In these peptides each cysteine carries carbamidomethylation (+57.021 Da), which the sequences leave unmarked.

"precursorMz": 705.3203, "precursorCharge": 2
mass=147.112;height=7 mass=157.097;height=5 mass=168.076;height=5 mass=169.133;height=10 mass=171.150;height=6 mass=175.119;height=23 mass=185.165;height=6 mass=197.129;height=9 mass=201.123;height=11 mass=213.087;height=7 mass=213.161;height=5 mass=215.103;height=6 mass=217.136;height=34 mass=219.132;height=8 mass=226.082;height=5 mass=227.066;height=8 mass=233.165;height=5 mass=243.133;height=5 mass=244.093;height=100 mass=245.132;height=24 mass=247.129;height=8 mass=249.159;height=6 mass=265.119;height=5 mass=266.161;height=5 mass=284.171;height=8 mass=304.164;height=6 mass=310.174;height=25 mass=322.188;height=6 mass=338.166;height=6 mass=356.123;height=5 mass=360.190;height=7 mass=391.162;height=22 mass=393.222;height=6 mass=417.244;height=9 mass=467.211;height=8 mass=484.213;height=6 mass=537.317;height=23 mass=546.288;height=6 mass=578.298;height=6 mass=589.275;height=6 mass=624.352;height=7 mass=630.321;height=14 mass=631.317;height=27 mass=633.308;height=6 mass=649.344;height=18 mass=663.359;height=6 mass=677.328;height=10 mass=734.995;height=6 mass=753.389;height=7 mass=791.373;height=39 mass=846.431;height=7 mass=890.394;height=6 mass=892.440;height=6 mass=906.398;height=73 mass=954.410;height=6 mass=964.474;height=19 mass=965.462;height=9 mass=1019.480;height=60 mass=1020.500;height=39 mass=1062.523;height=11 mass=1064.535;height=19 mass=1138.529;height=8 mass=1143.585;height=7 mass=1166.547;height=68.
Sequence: DQFLDNMELER
How sure: 0.99
PTMs: none | Calculated monoisotopic mass: 1408.6293 Da | Error: -2.3 ppm | Backbone bonds with an ion: 9 of 10 | From protein: Elongation factor 4 (lepA, P60930) | Species: Bdellovibrio bacteriovorus
Marked peaks: 175.119 is y1, 226.082 is b2-H2O, 227.066 is b2-NH3, 243.133 is internal EL, 244.093 is b2, 304.164 is y2, 391.162 is b3, 417.244 is y3, 546.288 is y4, 677.328 is y5, 791.373 is y6, 906.398 is y7, 1019.480 is y8, 1166.547 is y9

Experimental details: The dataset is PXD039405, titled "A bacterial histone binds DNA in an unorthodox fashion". The sample: organism: Bdellovibrio bacteriovorus; material: cells; extract: whole cell extract; method: Q Exactive, HCD, 120 min gradient. Digestion protease: trypsin. Fragmentation type: HCD.